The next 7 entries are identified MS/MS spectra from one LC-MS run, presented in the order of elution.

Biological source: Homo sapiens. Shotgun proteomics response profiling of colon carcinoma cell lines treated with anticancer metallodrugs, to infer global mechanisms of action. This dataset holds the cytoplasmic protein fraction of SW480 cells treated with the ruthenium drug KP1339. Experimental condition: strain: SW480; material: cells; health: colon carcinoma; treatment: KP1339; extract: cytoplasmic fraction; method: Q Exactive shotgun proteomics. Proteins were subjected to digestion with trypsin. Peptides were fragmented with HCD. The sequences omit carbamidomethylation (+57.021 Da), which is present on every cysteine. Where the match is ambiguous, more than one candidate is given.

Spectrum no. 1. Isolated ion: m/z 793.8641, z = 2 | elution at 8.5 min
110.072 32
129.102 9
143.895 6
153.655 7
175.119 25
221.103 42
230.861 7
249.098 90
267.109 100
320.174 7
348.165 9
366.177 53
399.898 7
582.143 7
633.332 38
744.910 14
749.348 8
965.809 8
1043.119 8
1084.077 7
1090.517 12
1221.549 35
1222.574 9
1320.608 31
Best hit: EHVMNEVDTNKDR - 90%
Mods: none | Theoretical neutral mass: 1585.7155 Da | Matched intensity: 74% | Stretches of unproven order: E1-H2, N5-D8, T9-D12
Annotated peaks:
ion	m/z
immonium H	110.072
y(1)	175.119
b(2)-18	249.098
b(2)	267.109
b(3)-18	348.165
b(3)	366.177
y(5)	633.332
y(9)	1090.517
y(10)	1221.549
y(11)	1320.608

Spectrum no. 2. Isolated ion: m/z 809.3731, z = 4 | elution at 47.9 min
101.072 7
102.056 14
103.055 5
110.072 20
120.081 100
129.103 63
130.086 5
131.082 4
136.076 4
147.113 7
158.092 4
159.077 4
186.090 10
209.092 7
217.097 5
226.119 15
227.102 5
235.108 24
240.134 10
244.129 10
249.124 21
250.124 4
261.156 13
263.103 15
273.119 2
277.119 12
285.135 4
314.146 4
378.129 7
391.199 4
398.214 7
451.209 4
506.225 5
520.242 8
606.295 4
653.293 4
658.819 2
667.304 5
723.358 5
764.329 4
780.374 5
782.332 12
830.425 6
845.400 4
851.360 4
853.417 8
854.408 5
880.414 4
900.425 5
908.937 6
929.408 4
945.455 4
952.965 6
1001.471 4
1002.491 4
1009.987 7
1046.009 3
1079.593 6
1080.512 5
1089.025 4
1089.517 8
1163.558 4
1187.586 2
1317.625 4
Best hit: FEKDFDFESANAQFNKEEIDREFHNK - 99%
Mods: none | Theoretical neutral mass: 3233.4690 Da | Matched intensity: 76% | Organism: Homo sapiens | Stretches of unproven order: F1-E2, K3-D4, S9-A10, A12-Q13, F14-K16, E18-I19, R21-F23
Annotated peaks:
ion	m/z
immonium Q	101.072
immonium E	102.056
immonium H	110.072
immonium F	120.081
y(1)-18	129.103
y(1)-17	130.086
y(2)^2	131.082
y(1)	147.113
internal-SA	159.077
internal-DF-28	235.108
y(2)-17	244.129
a(2)	249.124
y(2)	261.156
internal-DF	263.103
internal-SAN	273.119
b(2)	277.119
internal-FH	285.135
internal-NAQ	314.146
internal-DFD	378.129
internal-KDF	391.199
y(3)	398.214
internal-KDFD	506.225
b(4)	520.242
y(10)^2	658.819
b(5)	667.304
b(6)-18	764.329
b(6)	782.332
y(6)	830.425
y(13)^2	853.417
y(14)-17^2	908.937
b(7)	929.408
y(7)	945.455
y(15)^2	952.965
y(16)-17^2	1001.471
y(16)^2	1009.987
y(18)-17^2	1080.512
y(18)^2	1089.025
y(9)	1187.586

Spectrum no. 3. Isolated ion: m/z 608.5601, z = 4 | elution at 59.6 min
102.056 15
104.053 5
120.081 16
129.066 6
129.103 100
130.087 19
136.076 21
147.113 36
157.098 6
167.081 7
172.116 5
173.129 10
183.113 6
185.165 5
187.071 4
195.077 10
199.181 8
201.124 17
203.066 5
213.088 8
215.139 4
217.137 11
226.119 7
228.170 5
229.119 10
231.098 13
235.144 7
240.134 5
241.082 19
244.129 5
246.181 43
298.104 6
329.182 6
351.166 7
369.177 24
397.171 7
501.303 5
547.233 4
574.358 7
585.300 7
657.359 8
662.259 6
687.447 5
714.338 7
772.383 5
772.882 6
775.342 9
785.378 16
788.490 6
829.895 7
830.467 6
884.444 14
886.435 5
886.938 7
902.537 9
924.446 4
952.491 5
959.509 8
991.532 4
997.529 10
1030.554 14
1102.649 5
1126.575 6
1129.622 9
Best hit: EEGVIDSSDKEIVAEAERLDVK - 90%
Mods: none | Theoretical neutral mass: 2430.2126 Da | Matched intensity: 44% | Organism: Homo sapiens | Stretches of unproven order: E1-I5, D6-I12, A16-D20
Annotated peaks:
ion	m/z
a(1)	102.056
y(1)-18	129.103
y(1)-17	130.087
y(1)	147.113
y(2)-18	228.170
a(2)	231.098
b(2)-18	241.082
y(2)	246.181
b(3)-18	298.104
b(4)-18	397.171
y(7)	830.467
y(17)^2	952.491
y(8)	959.509
y(9)	1030.554
y(10)	1129.622

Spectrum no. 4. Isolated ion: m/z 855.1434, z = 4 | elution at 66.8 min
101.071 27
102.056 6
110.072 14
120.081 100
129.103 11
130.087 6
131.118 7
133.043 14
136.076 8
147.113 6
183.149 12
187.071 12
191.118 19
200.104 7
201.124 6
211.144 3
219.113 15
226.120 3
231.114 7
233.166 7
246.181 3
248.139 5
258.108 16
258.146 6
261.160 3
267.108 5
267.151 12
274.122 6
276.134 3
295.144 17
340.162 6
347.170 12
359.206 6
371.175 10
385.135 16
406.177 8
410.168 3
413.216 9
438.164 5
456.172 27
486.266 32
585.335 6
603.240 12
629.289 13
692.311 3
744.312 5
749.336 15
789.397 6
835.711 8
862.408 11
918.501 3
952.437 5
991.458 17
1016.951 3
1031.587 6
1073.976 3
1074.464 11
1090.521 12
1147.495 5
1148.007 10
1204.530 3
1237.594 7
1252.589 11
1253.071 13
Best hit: FAQFFLCPLFDESCKDREVNAVDSEHEK - 90%
Mods: only the fixed ones | Theoretical neutral mass: 3416.5442 Da | Matched intensity: 42% | Organism: Homo sapiens | Stretches of unproven order: F1-A2, F4-L9, D11-N20, A21-V22, S24-E25, H26-E27
Annotated peaks:
ion	m/z
immonium Q	101.071
immonium E	102.056
immonium H	110.072
immonium F	120.081
y(1)-18	129.103
y(1)-17	130.087
immonium C(cam)	133.043
y(1)	147.113
a(2)	191.118
b(2)	219.113
y(2)-18	258.146
b(3)	347.170
internal-LCP	371.175
y(3)	413.216
y(5)	629.289
y(6)	744.312
y(18)^2	1073.976
y(19)^2	1147.495
b(20)^2	1252.589

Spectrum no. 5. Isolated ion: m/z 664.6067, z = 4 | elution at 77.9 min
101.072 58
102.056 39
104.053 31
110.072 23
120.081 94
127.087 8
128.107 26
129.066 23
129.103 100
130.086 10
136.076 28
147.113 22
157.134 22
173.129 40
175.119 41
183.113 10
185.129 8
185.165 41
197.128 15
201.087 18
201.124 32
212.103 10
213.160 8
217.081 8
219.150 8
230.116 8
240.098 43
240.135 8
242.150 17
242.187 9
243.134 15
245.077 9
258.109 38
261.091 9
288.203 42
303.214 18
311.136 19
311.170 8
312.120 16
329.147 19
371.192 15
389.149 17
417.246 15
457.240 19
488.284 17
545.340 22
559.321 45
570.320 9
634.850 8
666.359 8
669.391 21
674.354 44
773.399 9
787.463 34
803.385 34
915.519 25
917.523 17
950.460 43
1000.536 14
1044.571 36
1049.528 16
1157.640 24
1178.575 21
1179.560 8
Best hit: VLKEQALQEAMEQLEQLELERK - 90%
Mods: none | Theoretical neutral mass: 2654.3949 Da | Matched intensity: 40% | Organism: Homo sapiens | Stretches of unproven order: V1-L2, K3-A6, L7-A10, M11-Q13, L17-E18, L19-E20
Annotated peaks:
ion	m/z
immonium Q	101.072
immonium E	102.056
immonium M	104.053
y(1)-18	129.103
y(1)-17	130.086
y(1)	147.113
a(2)	185.165
b(2)	213.160
y(2)	303.214
internal-EQA-18	311.136
internal-EQA	329.147
internal-LQE	371.192
internal-MEQ	389.149
internal-KEQA	457.240
y(4)	545.340
y(9)-18^2	570.320
y(10)-17^2	634.850
b(6)	669.391
y(12)^2	773.399
y(6)	787.463
y(7)	915.519
y(8)	1044.571
y(9)	1157.640

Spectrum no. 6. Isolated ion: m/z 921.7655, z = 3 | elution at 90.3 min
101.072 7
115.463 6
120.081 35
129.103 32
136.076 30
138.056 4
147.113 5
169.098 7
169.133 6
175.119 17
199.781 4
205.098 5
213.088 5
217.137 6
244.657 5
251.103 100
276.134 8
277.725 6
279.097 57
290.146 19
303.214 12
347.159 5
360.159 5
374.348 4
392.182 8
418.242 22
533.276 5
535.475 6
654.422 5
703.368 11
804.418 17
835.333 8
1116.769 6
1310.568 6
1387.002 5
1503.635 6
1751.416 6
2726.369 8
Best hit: N(+0.98)YIMDFQVGKEFEEDLTGIDDRK - 90%
Mods: deamidation on N1 | Theoretical neutral mass: 2762.2745 Da | Matched intensity: 69% | Organism: Homo sapiens | Stretches of unproven order: N1-Y2, M4-L16, G18-I19
Annotated peaks:
ion	m/z
immonium Q	101.072
immonium F	120.081
y(1)-18	129.103
immonium Y	136.076
y(1)	147.113
a(2)	251.103
internal-FQ	276.134
b(2)	279.097
y(2)	303.214
internal-IMD	360.159
b(3)	392.182
y(3)	418.242
y(4)	533.276
y(6)	703.368
y(7)	804.418

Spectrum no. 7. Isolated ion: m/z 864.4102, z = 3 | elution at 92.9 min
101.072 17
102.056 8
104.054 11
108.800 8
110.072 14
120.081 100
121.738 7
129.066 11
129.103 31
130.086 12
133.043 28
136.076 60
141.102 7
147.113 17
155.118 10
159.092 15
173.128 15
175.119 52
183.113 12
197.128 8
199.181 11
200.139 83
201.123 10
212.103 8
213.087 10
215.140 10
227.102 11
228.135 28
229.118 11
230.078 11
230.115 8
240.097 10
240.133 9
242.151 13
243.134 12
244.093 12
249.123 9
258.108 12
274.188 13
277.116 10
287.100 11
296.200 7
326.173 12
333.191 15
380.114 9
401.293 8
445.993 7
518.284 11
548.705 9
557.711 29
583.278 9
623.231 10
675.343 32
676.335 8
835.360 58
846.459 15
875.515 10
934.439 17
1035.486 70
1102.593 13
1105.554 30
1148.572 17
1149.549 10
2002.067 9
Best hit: FEQSDLEAFYNVITVCGTNEVR - 90%
Mods: only the fixed ones | Theoretical neutral mass: 2590.2010 Da | Matched intensity: 43% | Organism: Homo sapiens | Stretches of unproven order: F1-E2, Q3-V12, G17-E20
Annotated peaks:
ion	m/z
immonium Q	101.072
immonium E	102.056
immonium F	120.081
immonium C(cam)	133.043
immonium Y	136.076
y(1)	175.119
a(2)	249.123
y(2)	274.188
b(2)	277.116
y(6)	675.343
y(7)	835.360
y(8)	934.439
y(9)	1035.486
y(10)	1148.572
y(20)-17^2	1149.549